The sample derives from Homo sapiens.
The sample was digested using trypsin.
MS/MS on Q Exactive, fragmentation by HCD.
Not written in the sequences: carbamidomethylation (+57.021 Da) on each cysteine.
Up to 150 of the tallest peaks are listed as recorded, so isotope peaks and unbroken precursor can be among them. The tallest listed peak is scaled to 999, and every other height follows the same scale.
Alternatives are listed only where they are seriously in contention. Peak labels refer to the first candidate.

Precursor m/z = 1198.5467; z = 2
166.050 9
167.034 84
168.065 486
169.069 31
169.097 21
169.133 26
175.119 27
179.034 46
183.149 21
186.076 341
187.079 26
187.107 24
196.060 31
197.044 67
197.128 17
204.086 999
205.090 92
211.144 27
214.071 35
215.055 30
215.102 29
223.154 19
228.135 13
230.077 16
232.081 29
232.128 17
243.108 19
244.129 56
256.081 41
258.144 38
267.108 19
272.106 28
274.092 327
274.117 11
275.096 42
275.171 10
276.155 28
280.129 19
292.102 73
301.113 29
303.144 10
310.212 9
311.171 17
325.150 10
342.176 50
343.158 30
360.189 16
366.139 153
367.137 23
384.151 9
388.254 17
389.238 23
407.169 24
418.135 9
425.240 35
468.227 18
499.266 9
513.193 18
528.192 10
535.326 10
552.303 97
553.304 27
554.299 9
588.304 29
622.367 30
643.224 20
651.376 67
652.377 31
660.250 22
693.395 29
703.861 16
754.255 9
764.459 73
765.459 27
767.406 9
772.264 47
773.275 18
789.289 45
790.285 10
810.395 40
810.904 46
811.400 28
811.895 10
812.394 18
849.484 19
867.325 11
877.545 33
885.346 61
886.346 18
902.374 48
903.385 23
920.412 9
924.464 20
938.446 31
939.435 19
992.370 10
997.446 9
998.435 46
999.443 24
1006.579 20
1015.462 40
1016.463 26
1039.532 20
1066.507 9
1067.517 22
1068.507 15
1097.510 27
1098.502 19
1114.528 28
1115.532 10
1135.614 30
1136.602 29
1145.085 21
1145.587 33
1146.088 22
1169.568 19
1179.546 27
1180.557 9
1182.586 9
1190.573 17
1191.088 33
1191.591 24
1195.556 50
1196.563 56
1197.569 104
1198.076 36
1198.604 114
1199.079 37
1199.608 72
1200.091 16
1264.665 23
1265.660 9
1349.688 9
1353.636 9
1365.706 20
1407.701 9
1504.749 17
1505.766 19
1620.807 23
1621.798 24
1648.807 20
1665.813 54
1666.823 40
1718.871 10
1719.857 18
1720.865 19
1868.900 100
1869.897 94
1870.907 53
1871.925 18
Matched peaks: 168.065 (HexNAc-2H2O oxonium); 169.069 (HexNAc-2H2O oxonium isotope); 186.076 (HexNAc-H2O oxonium); 187.079 (HexNAc-H2O oxonium isotope); 204.086 (HexNAc oxonium); 205.090 (HexNAc oxonium isotope); 230.077 (b(2)); 258.144 (y(2)-H2O); 276.155 (y(2)); 301.113 (b(3)); 366.139 (HexHexNAc oxonium); 389.238 (y(3)); 513.193 (b(5)-H2O); 528.192 (Hex2HexNAc oxonium); 552.303 (y(4)); 553.304 (y(4) isotope); 643.224 (b(6)-NH3); 651.376 (y(5)); 652.377 (y(5) isotope); 660.250 (b(6)); 764.459 (y(6)); 765.459 (y(6) isotope); 772.264 (b(7)-NH3); 789.289 (b(7)); 790.285 (b(7) isotope); 877.545 (y(7)); 885.346 (b(8)-NH3); 886.346 (b(8)-NH3 isotope); 902.374 (b(8)); 903.385 (b(8) isotope); 998.435 (b(9)-NH3); 999.443 (b(9)-NH3 isotope); 1006.579 (y(8)); 1015.462 (b(9)); 1016.463 (b(9) isotope); 1097.510 (b(10)-NH3); 1114.528 (b(10)); 1115.532 (b(10) isotope); 1135.614 (y(9)); 1264.665 (y(10)); 1265.660 (y(10) isotope); 1365.706 (y(11)); 1665.813 (Y0); 1666.823 (Y0 isotope); 1868.900 (Y1); 1869.897 (Y1 isotope); 1870.907 (Y1 2nd isotope); 1871.925 (Y1 3rd isotope)
Call: DNATEEEILVYLEK carrying about 730 Da of N-glycan of unsettled composition - very likely